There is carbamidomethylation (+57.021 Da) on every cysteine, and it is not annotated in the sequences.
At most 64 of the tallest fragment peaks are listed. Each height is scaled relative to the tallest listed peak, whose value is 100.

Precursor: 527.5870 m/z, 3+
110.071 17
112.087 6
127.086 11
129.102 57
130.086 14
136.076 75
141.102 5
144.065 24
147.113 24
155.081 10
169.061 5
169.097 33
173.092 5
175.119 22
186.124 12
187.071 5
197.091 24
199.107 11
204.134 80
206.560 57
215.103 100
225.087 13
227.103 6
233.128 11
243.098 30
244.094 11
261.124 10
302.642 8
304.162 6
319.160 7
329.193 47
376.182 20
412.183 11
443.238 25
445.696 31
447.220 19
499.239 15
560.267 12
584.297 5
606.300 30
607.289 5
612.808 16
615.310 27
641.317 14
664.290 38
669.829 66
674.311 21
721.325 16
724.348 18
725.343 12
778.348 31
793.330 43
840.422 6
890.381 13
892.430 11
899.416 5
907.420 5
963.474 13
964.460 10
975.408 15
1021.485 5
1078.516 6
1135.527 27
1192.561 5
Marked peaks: 147.113 -> y(1) +K; 204.134 -> y(2) +G; 319.160 -> y(3) +D; 376.182 -> y(4) +G; 447.220 -> y(5) +A; 615.310 -> y(7) +PA; 840.422 -> y(10) +PGA; 584.297 -> y(14)^2; 612.808 -> y(15)^2 +G; 641.317 -> y(16)^2 +G; 669.829 -> y(17)^2 +G; 243.098 -> b(2) +[+42.0106]-AE; 129.102 -> y(1)-18; 130.086 -> y(1)-17; 186.124 -> y(2)-18; 725.343 -> y(18)-18^2; 225.087 -> b(2)-18; 215.103 -> a(2); 244.094 -> internal-EGG; 412.183 -> internal-PAAGD; 112.087 -> imm(R-17)
Match: [+42.0106]-AEGGGGGGRPGAPAAGDGK
P(correct): 99%
Elemental formula: C63H101N23O25; Error: +3.3 ppm; Share of listed intensity explained: 41%; Cleavages seen: 11 of 18

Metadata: The material is from Homo sapiens. Sample conditions: strain: OVISE; material: cultured cells; genotype: ARID1A mutant with tet-inducible wild-type ARID1A; treatment: doxycycline (ARID1A induction); dose: 1 µg/ml; time: 96 h; medium: RPMI 1640 with 10% fetal calf serum. Cleaved with trypsin. Fragmentation | HCD.